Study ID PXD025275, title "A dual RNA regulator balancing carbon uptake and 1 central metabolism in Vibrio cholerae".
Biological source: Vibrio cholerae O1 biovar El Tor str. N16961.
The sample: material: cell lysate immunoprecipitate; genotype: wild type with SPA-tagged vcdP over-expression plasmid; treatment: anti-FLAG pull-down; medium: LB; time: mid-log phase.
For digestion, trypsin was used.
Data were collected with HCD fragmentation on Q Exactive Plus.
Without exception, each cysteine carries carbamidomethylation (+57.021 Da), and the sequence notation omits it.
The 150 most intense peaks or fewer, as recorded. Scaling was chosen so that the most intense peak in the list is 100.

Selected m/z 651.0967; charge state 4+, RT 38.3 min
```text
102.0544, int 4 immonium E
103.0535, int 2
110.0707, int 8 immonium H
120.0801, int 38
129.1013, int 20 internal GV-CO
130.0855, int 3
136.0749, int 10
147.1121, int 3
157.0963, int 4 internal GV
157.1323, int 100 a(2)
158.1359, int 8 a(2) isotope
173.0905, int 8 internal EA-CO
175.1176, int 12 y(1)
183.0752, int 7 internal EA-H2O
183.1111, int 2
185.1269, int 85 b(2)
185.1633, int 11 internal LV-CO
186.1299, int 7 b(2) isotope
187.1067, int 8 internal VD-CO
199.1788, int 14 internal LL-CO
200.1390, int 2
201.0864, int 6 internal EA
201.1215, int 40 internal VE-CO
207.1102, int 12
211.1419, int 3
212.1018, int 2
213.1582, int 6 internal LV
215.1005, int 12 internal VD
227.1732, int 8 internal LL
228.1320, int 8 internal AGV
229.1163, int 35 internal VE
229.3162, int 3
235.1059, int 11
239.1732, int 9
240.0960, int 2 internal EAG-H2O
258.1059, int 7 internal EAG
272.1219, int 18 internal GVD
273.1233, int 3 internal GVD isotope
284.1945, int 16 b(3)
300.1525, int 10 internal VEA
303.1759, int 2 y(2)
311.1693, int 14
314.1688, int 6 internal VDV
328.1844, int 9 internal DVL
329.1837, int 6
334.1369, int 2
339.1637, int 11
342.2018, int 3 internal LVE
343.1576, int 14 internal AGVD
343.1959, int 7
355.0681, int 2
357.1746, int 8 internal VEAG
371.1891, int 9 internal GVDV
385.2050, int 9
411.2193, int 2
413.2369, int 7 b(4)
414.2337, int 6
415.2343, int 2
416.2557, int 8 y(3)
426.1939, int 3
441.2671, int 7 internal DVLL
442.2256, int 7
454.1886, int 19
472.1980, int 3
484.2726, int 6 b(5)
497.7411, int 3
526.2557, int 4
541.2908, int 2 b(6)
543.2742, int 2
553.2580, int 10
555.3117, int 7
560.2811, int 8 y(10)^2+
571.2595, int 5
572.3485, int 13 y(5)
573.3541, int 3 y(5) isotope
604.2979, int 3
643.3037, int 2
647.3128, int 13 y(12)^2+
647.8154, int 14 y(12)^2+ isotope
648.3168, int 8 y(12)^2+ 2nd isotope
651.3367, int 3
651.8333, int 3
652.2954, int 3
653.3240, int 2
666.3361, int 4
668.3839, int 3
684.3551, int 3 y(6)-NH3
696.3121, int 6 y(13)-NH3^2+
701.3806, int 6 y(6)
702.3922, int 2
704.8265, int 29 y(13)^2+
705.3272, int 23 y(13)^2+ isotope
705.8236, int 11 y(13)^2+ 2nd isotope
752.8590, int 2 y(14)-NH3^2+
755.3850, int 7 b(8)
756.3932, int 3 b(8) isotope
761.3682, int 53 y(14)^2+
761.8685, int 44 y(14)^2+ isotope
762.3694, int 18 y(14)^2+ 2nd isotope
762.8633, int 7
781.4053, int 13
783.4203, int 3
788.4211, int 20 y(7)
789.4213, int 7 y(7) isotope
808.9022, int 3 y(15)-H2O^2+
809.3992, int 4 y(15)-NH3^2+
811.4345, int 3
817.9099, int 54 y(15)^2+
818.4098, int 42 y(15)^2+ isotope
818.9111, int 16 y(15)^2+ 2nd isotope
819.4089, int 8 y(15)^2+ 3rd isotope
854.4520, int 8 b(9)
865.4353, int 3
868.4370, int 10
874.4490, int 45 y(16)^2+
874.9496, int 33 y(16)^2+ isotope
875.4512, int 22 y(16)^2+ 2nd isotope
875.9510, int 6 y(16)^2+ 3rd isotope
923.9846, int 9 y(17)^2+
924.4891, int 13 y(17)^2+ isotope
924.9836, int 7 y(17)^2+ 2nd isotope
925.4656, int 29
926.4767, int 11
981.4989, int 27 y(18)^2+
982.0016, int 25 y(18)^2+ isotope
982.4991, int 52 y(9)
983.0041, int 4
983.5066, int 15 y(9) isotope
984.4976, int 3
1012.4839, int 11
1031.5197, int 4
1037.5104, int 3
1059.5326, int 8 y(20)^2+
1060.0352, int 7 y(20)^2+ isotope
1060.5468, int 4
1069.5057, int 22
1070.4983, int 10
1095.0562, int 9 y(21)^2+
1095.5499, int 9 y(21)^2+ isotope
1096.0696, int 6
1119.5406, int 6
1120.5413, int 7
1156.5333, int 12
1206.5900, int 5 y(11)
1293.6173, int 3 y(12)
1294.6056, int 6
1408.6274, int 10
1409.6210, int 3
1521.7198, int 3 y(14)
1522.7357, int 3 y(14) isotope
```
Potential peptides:
- ALVEAGVDVLLIDSSHGHSEGVLQR	0.99
Mods: none
Formula: C112H185N33O38
Bonds covered: 21 of 24
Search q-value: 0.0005
Species: Vibrio cholerae
Neutral mass: 2600.358 Da
Residues the ladder does not order: A1-L2, G17-H18, G21-V22